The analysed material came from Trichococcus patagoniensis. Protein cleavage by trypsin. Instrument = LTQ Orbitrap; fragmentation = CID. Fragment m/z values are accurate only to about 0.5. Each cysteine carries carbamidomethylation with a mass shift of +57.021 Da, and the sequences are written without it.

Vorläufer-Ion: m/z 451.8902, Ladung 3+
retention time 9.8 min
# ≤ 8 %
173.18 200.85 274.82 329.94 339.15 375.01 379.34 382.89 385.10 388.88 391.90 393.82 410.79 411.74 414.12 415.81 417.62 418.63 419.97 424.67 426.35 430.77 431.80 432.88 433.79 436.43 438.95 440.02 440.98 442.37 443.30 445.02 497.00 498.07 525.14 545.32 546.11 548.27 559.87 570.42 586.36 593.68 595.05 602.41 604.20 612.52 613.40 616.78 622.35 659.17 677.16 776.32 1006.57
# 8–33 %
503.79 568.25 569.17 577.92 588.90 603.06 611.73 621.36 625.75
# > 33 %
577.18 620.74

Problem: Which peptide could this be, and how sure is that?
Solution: ISM[Oxidation]TEVEGTKDK
Confidence: 99%

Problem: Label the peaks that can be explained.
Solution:
620.74: y11++
577.18: y10++
611.73: y11-H2O++
577.92: b5+
503.79: y9++
568.25: y10-H2O++
548.27: y5+
200.85: b2+
776.32: y7+

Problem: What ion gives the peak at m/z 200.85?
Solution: The peak at m/z 200.85 comes from b2+, that is, the first 2 residues (IS), charge 1+.

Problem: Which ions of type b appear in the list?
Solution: b2 and b5.

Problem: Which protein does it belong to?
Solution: Pyruvate kinase (C8U37_10753, A0A2T5ILI6), residues 92 to 103.

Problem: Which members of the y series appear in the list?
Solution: y5, y7, y9, y10 and y11.